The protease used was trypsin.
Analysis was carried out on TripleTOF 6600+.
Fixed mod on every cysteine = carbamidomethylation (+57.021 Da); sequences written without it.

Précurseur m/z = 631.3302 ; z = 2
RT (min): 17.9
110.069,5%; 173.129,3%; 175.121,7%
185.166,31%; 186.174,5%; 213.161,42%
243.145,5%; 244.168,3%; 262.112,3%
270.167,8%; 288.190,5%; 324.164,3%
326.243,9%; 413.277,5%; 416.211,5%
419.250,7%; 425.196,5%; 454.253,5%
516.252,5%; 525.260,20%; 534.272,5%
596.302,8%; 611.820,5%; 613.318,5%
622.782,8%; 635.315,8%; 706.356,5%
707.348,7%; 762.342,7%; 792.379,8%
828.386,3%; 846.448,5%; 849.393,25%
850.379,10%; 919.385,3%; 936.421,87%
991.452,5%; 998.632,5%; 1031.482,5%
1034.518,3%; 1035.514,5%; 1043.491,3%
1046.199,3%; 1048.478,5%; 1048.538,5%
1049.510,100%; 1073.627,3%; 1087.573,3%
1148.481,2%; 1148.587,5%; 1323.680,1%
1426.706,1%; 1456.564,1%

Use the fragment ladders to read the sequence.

The neutral mass of the precursor (m/z 631.3302, 2+) is 1260.646 Da.

y series, read from the C-terminus, beginning at water plus a proton (19.018):
y1 175.121: +156.103 = R
y3 419.250: +244.129 = perhaps F + P, or L/I + M (order unknown)
y4 534.272: +115.022 = D
y6 762.342: +228.070 = a gap consistent with N + N
y7 849.393: +87.051 = S
y8 936.421: +87.028 = S
y9 1049.510: +113.089 = L/I
y10 1148.587: +99.077 = V
Spacing between the final y ion and MH+: 113.07 = L/I

b ladder (N-terminus first), start = proton (1.007):
b2 213.161: +212.154 = perhaps L/I + V (order unknown)
b3 326.243: +113.082 = L/I
b4 413.277: +87.034 = S

Reading, N- to C-terminus: LVLSS{228.070}D{244.129}R (unresolved stretches are given as masses). Leu and Ile weigh the same, so both are written L.

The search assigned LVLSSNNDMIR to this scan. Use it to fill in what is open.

228.070 Da is NN, whose residues add up to 228.086.
244.129 Da is MI, whose residues add up to 244.125.
Total: 1260.650 Da calculated, 1260.646 Da from the precursor.

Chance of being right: 99%
Explained peaks:
  175.121 y_1+
  185.166 a_2+
  213.161 b_2+
  326.243 b_3+
  413.277 b_4+
  419.250 y_3+
  425.196 y_7++
  516.252 y_4-H2O+
  525.260 y_9++
  534.272 y_4+
  762.342 y_6+
  849.393 y_7+
  919.385 y_8-NH3+
  936.421 y_8+
  1031.482 y_9-H2O+
  1049.510 y_9+
  1148.587 y_10+